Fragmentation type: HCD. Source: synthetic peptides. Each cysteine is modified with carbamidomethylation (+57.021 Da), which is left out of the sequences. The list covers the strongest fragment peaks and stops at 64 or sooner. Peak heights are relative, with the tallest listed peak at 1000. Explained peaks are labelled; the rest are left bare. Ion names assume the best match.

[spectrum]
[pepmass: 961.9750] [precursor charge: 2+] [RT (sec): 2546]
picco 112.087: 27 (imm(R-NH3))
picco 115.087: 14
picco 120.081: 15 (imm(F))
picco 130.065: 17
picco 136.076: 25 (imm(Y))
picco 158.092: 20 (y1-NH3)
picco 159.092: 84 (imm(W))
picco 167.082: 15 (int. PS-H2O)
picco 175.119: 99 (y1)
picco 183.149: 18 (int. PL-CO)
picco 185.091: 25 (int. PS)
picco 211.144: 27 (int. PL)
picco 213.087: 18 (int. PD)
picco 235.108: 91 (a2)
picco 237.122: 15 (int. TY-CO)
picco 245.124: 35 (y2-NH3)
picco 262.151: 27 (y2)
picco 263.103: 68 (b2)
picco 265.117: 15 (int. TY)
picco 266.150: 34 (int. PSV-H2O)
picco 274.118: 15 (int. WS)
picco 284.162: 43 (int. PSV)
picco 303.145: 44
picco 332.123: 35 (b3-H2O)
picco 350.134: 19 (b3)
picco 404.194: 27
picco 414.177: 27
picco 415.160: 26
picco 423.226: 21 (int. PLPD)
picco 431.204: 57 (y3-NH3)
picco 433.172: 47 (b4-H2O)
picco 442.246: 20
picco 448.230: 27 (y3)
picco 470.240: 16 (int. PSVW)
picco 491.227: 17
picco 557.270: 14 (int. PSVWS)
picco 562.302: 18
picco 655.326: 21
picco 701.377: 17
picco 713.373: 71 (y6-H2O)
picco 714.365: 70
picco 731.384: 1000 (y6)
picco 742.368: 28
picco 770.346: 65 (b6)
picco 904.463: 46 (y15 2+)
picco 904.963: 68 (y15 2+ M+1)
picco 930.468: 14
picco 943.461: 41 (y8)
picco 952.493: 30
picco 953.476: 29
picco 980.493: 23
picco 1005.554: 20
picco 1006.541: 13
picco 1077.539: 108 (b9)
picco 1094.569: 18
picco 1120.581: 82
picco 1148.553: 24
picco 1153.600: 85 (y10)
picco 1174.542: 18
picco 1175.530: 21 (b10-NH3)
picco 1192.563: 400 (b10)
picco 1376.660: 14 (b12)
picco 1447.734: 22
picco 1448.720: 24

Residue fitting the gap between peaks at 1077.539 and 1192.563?
Subtraction gives 115.024, which matches the residue mass of aspartate (D) (115.027).

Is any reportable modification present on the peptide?
The answer is no.

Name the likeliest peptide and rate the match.
1. DFSTYRPLPDPSVWSR | confident

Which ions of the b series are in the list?
b2, b3, b6, b9, b10 and b12.

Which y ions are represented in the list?
y1, y2, y3, y6, y8, y10 and y15.

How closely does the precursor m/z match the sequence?
A theoretical m/z of 961.9734 puts the error at +1.7 ppm.

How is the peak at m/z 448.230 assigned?
The peak at m/z 448.230 is the ion y3, which here means the last 3 residues (WSR), charge 1+.